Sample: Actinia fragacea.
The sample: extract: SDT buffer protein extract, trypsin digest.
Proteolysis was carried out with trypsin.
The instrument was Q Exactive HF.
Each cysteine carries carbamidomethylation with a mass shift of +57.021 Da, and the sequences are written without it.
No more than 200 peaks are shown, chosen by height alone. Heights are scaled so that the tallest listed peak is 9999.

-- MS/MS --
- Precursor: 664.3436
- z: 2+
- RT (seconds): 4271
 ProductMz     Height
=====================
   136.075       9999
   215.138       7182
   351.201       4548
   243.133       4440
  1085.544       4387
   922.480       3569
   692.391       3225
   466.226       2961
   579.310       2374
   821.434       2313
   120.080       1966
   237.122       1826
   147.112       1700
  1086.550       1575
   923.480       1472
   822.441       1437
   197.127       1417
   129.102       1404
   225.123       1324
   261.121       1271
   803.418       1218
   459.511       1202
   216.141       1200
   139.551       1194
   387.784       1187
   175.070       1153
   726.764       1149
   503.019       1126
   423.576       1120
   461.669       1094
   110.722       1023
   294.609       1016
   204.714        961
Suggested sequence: ELYTELLDGFK
Match confidence: confident, 99%
Competing matches: none
Mods: none
Intensity explained: 78%
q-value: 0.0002
Source protein: Protein MIX23 (LOC116289922, A0A6P8HCC2)
Neutral mass: 1326.673 Da
Ions assigned:
y1	147.112
y3	351.201
y4	466.226
y5	579.310
y6	692.391
y7	821.434
y8	922.480
y9	1085.544
b2	243.133
y1-H2O	129.102
y7-H2O	803.418
b2-H2O	225.123
a2	215.138
immonium F	120.080
immonium Y	136.075
a2 isotope	216.141
y7 isotope	822.441
y8 isotope	923.480
y9 isotope	1086.550